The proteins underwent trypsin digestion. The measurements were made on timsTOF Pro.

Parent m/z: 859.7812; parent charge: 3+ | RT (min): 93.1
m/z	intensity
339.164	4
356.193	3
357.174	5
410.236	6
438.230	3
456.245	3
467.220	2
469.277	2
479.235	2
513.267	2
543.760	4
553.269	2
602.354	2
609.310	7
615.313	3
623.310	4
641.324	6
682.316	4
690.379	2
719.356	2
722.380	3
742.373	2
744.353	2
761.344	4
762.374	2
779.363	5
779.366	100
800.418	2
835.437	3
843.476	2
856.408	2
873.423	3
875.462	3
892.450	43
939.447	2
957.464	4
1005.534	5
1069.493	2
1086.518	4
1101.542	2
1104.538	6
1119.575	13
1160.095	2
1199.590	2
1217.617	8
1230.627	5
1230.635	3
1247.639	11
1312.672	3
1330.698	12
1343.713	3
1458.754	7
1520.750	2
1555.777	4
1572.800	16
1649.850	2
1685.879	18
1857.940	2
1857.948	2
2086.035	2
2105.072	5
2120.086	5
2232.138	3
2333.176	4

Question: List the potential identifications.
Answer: ELNVGGATNTFLLQNLLPNTEYR
Estimated probability: 0.99

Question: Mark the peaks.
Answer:
467.22: y3
682.32: y5
779.37: y6
892.45: y7
1005.53: y8
1119.58: y9
1247.64: y10
357.17: b3
456.25: b4
513.27: b5
641.32: b7
742.37: b8
856.41: b9
957.46: b10
1104.54: b11
1217.62: b12
1330.70: b13
1458.75: b14
1572.80: b15
1685.88: b16
615.31: y10-18^2+
2105.07: y19-17
339.16: b3-18
438.23: b4-18
623.31: b7-18
939.45: b10-18
1086.52: b11-18
1199.59: b12-18
1312.67: b13-18
1555.78: b15-17
356.19: LQN internal
469.28: LLQN internal

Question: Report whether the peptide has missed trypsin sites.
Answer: Count: 0.

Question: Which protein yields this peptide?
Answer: Fibronectin (LOC110528732, A0A8K9XWQ9, Oncorhynchus mykiss), residues 1418 to 1440 (shared; other genes: 4).

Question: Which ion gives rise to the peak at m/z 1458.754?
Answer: Peak m/z 1458.754 -> b14: the first 14 residues (ELNVGGATNTFLLQ), charge 1+.

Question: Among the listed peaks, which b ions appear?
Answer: b3, b4, b5, b7, b8, b9, b10, b11, b12, b13, b14, b15 and b16.